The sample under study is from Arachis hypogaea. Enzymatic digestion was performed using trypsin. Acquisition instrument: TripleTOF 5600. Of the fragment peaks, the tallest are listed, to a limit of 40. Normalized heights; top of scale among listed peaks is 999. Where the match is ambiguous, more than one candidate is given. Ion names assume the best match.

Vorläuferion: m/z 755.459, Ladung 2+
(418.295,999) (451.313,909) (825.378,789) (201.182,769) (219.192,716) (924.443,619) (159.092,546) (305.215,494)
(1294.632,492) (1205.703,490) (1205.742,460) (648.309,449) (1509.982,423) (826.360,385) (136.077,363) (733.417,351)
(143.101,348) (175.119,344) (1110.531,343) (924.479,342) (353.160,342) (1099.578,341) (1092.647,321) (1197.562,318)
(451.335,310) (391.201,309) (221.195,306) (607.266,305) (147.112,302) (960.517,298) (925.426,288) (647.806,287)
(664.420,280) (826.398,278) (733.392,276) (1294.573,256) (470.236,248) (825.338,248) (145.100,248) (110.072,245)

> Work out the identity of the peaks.
418.30 = b1+, 451.31 = y1+, 159.09 = imm. W, 733.42 = b3+, 1092.65 = y6+, 664.42 = y3+

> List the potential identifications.
* [iTRAQ8plex]-LWEINVK[iTRAQ8plex] (95%)

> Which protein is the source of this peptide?
Tropinone reductase-like 3 (Ahy_A04g021150, A0A444ZCV0), residues 117 to 123 (shared; other genes: 1).

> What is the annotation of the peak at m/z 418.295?
The ion b1+ gives the peak at m/z 418.295; it corresponds to the first residue (L), charge 1+.